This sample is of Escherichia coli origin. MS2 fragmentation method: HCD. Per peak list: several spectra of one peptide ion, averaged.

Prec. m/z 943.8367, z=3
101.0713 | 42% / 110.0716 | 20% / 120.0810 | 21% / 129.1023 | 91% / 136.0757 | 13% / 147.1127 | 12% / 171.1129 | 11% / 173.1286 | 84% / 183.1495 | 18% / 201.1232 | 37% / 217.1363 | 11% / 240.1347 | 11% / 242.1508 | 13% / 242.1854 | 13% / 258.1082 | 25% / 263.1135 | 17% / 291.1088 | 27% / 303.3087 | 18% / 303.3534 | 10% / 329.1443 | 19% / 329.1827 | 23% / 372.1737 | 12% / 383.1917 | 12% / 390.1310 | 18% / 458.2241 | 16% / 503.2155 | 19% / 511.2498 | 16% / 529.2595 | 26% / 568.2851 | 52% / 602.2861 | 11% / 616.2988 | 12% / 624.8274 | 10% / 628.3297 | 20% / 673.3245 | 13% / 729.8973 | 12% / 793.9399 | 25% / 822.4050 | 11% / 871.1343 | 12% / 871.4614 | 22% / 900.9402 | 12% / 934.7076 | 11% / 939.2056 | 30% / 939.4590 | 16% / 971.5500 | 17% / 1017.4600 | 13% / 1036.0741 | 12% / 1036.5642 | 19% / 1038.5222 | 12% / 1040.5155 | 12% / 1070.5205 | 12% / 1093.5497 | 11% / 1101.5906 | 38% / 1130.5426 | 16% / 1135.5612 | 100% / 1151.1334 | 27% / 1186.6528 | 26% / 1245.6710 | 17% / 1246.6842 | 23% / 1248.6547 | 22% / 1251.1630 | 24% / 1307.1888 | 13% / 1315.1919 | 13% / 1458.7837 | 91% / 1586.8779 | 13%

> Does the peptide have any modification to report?
Yes, the peptide carries dioxidation on L20.

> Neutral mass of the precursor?
Mass (neutral) 2828.488 Da, computed as (m/z − 1.00728) × 3.

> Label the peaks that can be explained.
147.1127 y1 +K, 1135.5612 y10, 568.2851 y10(2+), 1248.6547 y11 +L, 624.8274 y11(2+), 1458.7837 y13 +PI, 729.8973 y13(2+), 1586.8779 y14 +K, 793.9399 y14(2+), 971.5500 y17(2+) +EII, 1036.0741 y18(2+) +E, 1101.5906 y19(2+) +M, 1151.1334 y20(2+) +V, 1186.6528 y21(2+) +A, 1251.1630 y22(2+) +E, 1315.1919 y23(2+) +Q, 201.1232 b2 +SL, 329.1827 b3 +Q, 458.2241 b4 +E, 529.2595 b5 +A, 628.3297 b6 +V, 1017.4600 b9 +MEE, 1130.5426 b10 +I, 129.1023 y1-18, 511.2498 b5-18, 173.1286 a2, 171.1129 internal AV, 242.1508 internal LQ, 242.1854 internal IK, 258.1082 internal QE, 329.1443 internal QEA, 372.1737 internal EEI, 390.1310 internal MEE, 503.2155 internal MEEI, 101.0713 immonium Q, 1036.5642 y18(2+) iso1

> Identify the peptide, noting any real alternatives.
SLQEAVMEEIIKPILPAEWL(+31.99)TSATK
Estimated probability: 0.99